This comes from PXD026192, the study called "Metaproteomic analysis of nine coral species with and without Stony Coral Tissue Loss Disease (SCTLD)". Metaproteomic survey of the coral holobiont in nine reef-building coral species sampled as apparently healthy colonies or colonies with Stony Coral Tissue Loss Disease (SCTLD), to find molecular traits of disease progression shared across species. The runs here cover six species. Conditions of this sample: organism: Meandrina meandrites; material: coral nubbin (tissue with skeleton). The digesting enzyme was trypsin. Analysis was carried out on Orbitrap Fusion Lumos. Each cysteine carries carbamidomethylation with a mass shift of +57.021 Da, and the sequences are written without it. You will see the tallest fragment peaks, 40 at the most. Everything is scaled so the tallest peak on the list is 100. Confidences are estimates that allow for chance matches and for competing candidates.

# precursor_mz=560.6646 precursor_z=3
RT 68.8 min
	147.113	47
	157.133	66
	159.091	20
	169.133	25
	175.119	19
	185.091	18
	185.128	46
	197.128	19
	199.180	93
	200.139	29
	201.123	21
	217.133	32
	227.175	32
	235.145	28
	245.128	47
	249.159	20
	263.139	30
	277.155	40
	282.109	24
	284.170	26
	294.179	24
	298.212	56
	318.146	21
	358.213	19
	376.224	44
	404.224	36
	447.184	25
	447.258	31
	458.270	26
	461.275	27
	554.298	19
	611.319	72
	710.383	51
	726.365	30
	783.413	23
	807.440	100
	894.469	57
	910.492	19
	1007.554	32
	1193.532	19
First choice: ALLYVILSPVGPYFK
Confidence: very high
Formula: C85H130N16O19; Theoretical neutral mass: 1678.9698 Da
Annotated peaks: 147.11 [y1], 294.18 [y2], 554.30 [y4], 611.32 [y5], 710.38 [y6], 807.44 [y7], 404.22 [y7^2], 894.47 [y8], 1007.55 [y9], 185.13 [b2], 298.21 [b3], 461.28 [b4], 277.16 [y2-NH3], 157.13 [a2], 169.13 [internal PV-CO], 185.09 [internal SP], 197.13 [internal PV], 199.18 [internal LL-CO], 201.12 [internal LS], 227.18 [internal LL], 235.15 [internal YV-CO], 263.14 [internal YV], 318.15 [internal GPY], 376.22 [internal LYV]